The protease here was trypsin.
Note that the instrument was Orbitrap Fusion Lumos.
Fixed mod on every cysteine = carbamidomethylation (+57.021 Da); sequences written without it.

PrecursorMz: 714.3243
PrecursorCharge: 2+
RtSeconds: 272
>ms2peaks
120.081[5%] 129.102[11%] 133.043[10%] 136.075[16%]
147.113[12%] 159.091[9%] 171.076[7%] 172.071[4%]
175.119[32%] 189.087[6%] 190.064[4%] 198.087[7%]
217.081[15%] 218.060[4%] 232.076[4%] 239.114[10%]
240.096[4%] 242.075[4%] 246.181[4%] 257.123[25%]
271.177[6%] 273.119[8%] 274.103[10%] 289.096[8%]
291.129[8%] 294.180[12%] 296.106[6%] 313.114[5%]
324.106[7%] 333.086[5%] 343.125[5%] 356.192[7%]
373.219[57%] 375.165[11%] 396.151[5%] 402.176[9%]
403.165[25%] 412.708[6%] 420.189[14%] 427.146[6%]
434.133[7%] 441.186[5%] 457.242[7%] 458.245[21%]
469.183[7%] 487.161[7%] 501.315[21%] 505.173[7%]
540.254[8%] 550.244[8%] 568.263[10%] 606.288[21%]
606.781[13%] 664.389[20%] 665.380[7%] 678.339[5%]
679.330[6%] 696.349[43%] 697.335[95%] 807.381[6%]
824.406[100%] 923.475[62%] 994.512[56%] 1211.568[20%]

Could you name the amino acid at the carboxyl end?
R, that is, arginine.

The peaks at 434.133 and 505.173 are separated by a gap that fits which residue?
They sit 71.040 apart, and that matches alanine (A) (residue mass 71.037).

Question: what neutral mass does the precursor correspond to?
The value is 1426.634 Da, the product of (m/z − 1.00728) and 2.

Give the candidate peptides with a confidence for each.
TDGCAVCYKPTR
Reliability: 0.99

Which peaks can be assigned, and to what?
C(cam) immonium: 133.043
Y immonium: 136.075
y1: 175.119
a2: 189.087
internal GC-CO: 190.064
b2: 217.081
internal GC: 218.060
internal CA: 232.076
b3: 274.103
internal GCA: 289.096
internal DGC: 333.086
y3-NH3: 356.192
y3: 373.219
y6^2+: 412.708
b4: 434.133
b5-H2O: 487.161
y4: 501.315
b5: 505.173
y10^2+: 606.288
y6-NH3: 807.381
y6: 824.406
y7: 923.475
y8: 994.512
y10: 1211.568